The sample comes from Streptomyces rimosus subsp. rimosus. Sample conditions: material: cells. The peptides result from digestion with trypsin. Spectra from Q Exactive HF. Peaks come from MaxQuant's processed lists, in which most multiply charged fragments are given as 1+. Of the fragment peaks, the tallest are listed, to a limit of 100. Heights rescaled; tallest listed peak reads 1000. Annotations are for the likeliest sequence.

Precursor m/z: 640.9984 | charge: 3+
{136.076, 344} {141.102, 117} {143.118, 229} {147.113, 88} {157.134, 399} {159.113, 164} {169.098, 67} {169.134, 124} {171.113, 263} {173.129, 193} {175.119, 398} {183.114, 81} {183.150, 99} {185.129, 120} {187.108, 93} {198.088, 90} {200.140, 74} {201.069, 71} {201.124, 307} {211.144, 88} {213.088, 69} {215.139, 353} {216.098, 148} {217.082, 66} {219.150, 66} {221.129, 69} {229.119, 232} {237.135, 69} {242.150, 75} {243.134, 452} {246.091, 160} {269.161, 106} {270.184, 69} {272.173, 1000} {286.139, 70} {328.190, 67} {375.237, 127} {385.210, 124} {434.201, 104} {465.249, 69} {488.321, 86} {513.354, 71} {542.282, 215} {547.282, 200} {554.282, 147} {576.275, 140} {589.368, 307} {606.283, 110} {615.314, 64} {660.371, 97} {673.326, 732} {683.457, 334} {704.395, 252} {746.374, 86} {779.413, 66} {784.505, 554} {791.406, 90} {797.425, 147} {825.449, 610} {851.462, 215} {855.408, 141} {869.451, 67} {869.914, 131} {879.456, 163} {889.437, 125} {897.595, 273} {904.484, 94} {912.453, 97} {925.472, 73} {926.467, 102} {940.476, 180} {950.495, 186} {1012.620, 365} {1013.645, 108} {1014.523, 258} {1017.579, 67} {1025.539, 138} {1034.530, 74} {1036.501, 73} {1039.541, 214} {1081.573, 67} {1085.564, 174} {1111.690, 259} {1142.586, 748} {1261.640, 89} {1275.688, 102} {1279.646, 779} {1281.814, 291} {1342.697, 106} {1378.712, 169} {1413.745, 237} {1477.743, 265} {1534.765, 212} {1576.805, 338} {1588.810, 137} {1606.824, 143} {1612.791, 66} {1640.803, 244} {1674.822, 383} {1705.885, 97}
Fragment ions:
175.119 → y1
375.237 → y3
488.321 → y4
589.368 → y5
704.395 → y6
851.462 → y7
1014.523 → y8
1085.564 → y9
1142.586 → y10
1279.646 → y11
1378.712 → y12
1606.824 → y14
1705.885 → y15
925.472 → y17++
216.098 → b3
779.413 → b8
1261.640 → y11-H2O
1588.810 → y14-H2O
198.088 → b3-H2O
328.190 → int(VEV)
465.249 → int(EVVH)
136.076 → immonium Y
Possible sequences:
1) AGSVEVVHGAYFDTLTVR (99%)
Modifications: none
Chemical formula: C86H133N23O27
Bonds covered: 14 of 17
Species: Streptomyces rimosus
Precursor neutral mass: 1919.973 Da
Stretches of unproven order: G2-S3, E5-V6, T16-V17